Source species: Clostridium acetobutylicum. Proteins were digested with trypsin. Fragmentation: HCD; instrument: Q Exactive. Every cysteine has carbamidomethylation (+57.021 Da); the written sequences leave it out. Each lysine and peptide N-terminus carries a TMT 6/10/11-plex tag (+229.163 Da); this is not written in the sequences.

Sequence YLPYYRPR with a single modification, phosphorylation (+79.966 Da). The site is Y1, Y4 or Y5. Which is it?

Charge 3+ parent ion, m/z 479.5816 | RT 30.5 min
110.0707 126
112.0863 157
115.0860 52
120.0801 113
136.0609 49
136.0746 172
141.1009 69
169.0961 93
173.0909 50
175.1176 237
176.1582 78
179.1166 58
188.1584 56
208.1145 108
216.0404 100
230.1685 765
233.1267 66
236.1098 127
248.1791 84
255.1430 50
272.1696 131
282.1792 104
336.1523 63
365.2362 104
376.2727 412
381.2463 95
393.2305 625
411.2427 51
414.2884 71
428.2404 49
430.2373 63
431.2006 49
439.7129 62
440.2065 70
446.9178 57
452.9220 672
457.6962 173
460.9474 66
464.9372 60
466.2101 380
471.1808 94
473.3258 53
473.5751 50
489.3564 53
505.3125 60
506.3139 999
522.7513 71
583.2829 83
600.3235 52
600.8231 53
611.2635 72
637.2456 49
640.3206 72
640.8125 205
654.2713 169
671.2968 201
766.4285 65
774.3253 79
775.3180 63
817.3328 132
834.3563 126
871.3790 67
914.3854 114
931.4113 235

Position of the modification: Y5. Written out: YLPYY[Phospho]RPR. y4^2+ at 336.1523, y4 at 671.2968 and b4 at 766.4285 can be matched with the modification on Y5, but not with it on Y4. Ion(s) b1 at 393.2305, y6^2+ at 466.2101 and b2 at 506.3139: match for Y5, no match for Y1.

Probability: 0.99
Explained peaks:
- b2, 506.3139
- cleaved tag, 230.1685
- b1, 393.2305
- y6^2+, 466.2101
- y1, 175.1176
- y6, 931.4113
- y4, 671.2968
- y6-NH3^2+, 457.6962
- imm(Y), 136.0746
- y4-NH3, 654.2713
- imm(R-NH3), 112.0863
- y5-NH3, 817.3328
- y2, 272.1696
- y5, 834.3563
- y6-NH3, 914.3854
- a1, 365.2362
- imm(Y(ph)), 216.0404
- b6^2+, 583.2829
- y7^2+, 522.7513
- b4, 766.4285
- y4^2+, 336.1523
- prec-H3PO4^3+, 446.9178
- y3-NH3, 411.2427
- y2-NH3, 255.1430
- prec-H2O^3+, 473.5751